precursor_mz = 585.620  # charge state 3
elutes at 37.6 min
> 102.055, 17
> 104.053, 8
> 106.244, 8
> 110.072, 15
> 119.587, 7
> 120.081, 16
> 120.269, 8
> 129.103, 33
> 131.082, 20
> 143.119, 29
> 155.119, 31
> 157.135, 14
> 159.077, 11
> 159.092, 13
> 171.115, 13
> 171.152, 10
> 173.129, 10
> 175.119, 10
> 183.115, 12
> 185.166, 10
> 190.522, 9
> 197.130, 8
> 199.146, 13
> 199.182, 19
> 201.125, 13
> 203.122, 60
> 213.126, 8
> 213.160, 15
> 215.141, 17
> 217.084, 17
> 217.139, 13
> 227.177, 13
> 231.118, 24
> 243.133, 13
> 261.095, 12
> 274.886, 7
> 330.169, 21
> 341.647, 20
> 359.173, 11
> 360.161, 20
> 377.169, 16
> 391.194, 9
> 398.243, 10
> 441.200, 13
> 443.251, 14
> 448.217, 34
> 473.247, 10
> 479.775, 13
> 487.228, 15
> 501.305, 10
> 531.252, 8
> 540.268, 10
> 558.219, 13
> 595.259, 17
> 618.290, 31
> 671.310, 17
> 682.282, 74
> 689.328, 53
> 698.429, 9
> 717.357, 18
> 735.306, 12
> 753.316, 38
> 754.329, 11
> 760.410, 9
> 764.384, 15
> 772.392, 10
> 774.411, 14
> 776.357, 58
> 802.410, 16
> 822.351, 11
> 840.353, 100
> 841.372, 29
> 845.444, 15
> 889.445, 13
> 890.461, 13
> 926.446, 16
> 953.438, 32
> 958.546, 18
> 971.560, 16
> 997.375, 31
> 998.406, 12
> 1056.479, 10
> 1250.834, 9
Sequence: VMEISELLSASM[+15.9949]GRES
Reliability: likely, 80%
Alternative assignments: VMELSELLSASM[+15.9949]GRES (long shot, 15%)
Leucine and isoleucine cannot be told apart here.
Precursor neutral mass: 1753.838 Da
Explained peaks (first sequence): 102.055 -> E immonium | 104.053 -> M immonium | 203.122 -> a2+ | 217.084 -> y2-H2O+ | 231.118 -> b2+ | 330.169 -> int EIS | 341.647 -> y6++ | 360.161 -> b3+ | 377.169 -> y7++ | 391.194 -> y3+ | 443.251 -> int ISEL | 448.217 -> y4+ | 473.247 -> b4+ | 531.252 -> y5-CH4SO+ | 595.259 -> y5+ | 618.290 -> y6-CH4SO+ | 671.310 -> b6-H2O+ | 682.282 -> y6+ | 689.328 -> b6+ | 735.306 -> y7-H2O+ | 753.316 -> y7+ | 774.411 -> a7+ | 776.357 -> y8-CH4SO+ | 802.410 -> b7+ | 822.351 -> y8-H2O+ | 840.353 -> y8+ | 889.445 -> y9-CH4SO+ | 953.438 -> y9+

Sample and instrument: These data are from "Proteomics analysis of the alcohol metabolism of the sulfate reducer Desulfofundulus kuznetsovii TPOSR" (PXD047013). Organism(s): Desulfofundulus sp. TPOSR. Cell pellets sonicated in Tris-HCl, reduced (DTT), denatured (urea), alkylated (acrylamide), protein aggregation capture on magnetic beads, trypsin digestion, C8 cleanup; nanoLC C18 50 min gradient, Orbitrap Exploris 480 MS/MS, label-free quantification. Sample details: strain: TPOSR (DSM 110707); genome: GCF_011393055.1; material: cells; treatment: lactate (20 mM) as electron donor; time: mid-exponential phase. Digestion enzyme: trypsin. MS/MS on Orbitrap Exploris 480, fragmentation by HCD.